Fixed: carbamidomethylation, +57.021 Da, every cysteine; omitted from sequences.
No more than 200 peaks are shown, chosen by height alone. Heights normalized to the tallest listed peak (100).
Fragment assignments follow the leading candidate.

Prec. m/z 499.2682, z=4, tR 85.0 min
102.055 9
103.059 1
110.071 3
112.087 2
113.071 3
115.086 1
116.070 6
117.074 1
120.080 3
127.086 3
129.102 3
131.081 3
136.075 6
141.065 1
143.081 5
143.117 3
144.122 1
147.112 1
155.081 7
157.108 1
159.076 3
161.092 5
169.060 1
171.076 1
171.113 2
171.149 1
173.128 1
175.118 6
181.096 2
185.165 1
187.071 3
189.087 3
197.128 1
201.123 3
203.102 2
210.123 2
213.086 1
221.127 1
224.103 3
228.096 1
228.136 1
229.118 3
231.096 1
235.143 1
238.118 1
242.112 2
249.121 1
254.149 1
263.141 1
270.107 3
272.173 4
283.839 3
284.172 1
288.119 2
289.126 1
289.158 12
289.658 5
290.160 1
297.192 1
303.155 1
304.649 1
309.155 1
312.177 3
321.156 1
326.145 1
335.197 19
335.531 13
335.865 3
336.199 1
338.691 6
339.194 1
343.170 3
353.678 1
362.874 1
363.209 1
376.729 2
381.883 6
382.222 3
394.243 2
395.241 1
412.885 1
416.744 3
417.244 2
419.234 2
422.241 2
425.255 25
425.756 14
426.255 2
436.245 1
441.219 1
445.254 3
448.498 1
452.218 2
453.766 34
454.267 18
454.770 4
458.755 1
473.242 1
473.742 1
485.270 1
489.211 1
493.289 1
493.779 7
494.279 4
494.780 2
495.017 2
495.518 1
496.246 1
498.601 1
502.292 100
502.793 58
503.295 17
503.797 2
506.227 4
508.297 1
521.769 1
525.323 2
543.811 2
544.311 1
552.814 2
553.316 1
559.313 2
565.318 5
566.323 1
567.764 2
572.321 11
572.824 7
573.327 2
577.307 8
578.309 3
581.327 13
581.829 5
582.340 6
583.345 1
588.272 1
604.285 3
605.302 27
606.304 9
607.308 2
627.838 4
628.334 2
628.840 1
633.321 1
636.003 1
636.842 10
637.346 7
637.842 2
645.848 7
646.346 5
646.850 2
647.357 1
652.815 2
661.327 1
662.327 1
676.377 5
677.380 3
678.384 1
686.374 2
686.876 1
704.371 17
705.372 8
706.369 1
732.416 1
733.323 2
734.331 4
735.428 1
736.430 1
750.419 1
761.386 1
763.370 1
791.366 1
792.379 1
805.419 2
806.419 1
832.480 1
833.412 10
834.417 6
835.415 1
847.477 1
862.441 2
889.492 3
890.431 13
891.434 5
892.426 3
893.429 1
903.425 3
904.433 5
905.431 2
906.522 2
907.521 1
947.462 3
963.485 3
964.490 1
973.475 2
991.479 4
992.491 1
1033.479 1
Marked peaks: 102.055 -> imm. E; 103.059 -> imm. E isotope; 112.087 -> imm. R-NH3; 127.086 -> int PG-CO; 136.075 -> imm. Y; 143.117 -> int GL-CO; 144.122 -> int GL-CO isotope; 155.081 -> int PG; 157.108 -> y1-H2O; 159.076 -> a2; 169.060 -> b2-H2O; 171.113 -> int GL; 175.118 -> y1; 187.071 -> b2; 201.123 -> int VE-CO; 229.118 -> int VE; 235.143 -> int YV-CO; 263.141 -> int YV; 270.107 -> int EGT-H2O; 272.173 -> y2; 283.839 -> y8(3+); 284.172 -> y8(3+) isotope; 288.119 -> int EGT; 303.155 -> b5(2+); 309.155 -> int PGPG; 326.145 -> b3-NH3; 335.197 -> y10(3+); 335.531 -> y10(3+) isotope; 335.865 -> y10(3+) 2nd isotope; 336.199 -> y10(3+) 3rd isotope; 343.170 -> b3; 376.729 -> y7(2+); 416.744 -> y8-NH3(2+); 417.244 -> y8-NH3(2+) isotope; 422.241 -> int PGPGL; 425.255 -> y8(2+); 425.756 -> y8(2+) isotope; 426.255 -> y8(2+) 2nd isotope; 445.254 -> y9-NH3(2+); 453.766 -> y9(2+); 454.267 -> y9(2+) isotope; 454.770 -> y9(2+) 2nd isotope; 489.211 -> b4-NH3; 493.779 -> y10-NH3(2+); 494.279 -> y10-NH3(2+) isotope; 494.780 -> y10-NH3(2+) 2nd isotope; 495.017 -> precursor-NH3(4+); 496.246 -> b9(2+); 502.292 -> y10(2+); 502.793 -> y10(2+) isotope; 503.295 -> y10(2+) 2nd isotope; 503.797 -> y10(2+) 3rd isotope; 508.297 -> y4-NH3; 525.323 -> y4; 543.811 -> y11-H2O(2+); 544.311 -> y11-H2O(2+) isotope; 552.814 -> y11(2+); 553.316 -> y11(2+) isotope; 565.318 -> y5-NH3; 566.323 -> y5-NH3 isotope; 572.321 -> y12-H2O(2+); 572.824 -> y12-H2O(2+) isotope; 573.327 -> y12-H2O(2+) 2nd isotope; 577.307 -> a5; 578.309 -> a5 isotope; 581.327 -> y12(2+); 581.829 -> y12(2+) isotope; 582.340 -> y5; 583.345 -> y5 isotope; 588.272 -> b5-NH3; 605.302 -> b5; 606.304 -> b5 isotope; 607.308 -> b5 2nd isotope; 636.842 -> y13-H2O(2+); 637.346 -> y13-H2O(2+) isotope; 645.848 -> y13(2+); 646.346 -> y13(2+) isotope; 646.850 -> y13(2+) 2nd isotope; 647.357 -> y13(2+) 3rd isotope; 676.377 -> a6; 677.380 -> a6 isotope; 678.384 -> a6 2nd isotope; 686.374 -> y14-H2O(2+); 686.876 -> y14-H2O(2+) isotope; 704.371 -> b6; 705.372 -> b6 isotope; 735.428 -> y7-NH3; 736.430 -> y7-NH3 isotope; 805.419 -> a7; 806.419 -> a7 isotope; 832.480 -> y8-NH3; 833.412 -> b7; 834.417 -> b7 isotope; 835.415 -> b7 2nd isotope; 862.441 -> a8; 889.492 -> y9-NH3; 890.431 -> b8; 891.434 -> b8 isotope; 906.522 -> y9; 907.521 -> y9 isotope; 963.485 -> a9; 964.490 -> a9 isotope; 973.475 -> b9-H2O; 991.479 -> b9
What it could be:
1) ADRYVVEGTPGPGLGPRPR (prob. 0.99)
Intensity explained: 79%
Bond coverage: 14 of 18
Taxon: Homo sapiens
Measured neutral mass: 1993.044 Da
Residues whose order the peaks leave open: A1-D2, Y4-V5, G13-L14, P16-R17
Further peaks fit a co-eluting peptide: STGLTEGLEYEHR (3+), giving 189.087 -> b2; 312.177 -> y2; 441.219 -> y3; 604.285 -> y4; 733.323 -> y5; 903.425 -> y7

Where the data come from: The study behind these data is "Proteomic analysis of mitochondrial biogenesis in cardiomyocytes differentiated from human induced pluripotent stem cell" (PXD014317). Organisms in this study: Homo sapiens and Mus musculus. Recorded for this sample: material: iPSC-derived cardiomyocytes; time: day 105 of differentiation; extract: mitochondria-enriched protein extract. Digest: trypsin. For these measurements the instrument was Q Exactive.